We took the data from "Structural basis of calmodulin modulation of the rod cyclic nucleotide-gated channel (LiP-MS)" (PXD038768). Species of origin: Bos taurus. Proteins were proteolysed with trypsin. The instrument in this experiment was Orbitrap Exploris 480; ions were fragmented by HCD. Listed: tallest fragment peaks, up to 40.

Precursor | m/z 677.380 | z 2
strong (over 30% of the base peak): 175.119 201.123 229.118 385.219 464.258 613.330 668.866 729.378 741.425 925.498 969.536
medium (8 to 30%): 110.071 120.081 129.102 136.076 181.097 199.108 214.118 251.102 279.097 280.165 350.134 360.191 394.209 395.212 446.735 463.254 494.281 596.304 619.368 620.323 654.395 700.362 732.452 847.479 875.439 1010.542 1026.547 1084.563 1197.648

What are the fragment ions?
  175.12 y1
  654.40 y6
  741.43 y7
  969.54 y9
  1084.56 y10
  1197.65 y11
  385.22 b3
  613.33 b5
  700.36 b6
  596.30 b5-NH3
  668.87 precursor-NH3++
  201.12 LD-CO internal
  229.12 LD internal

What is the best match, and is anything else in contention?
1. RLDIDSPPITAR (near certain)

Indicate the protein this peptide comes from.
Pyruvate kinase (PKM2, Q3ZC87), residues 66 to 77; number of other genes with the same peptide: 1.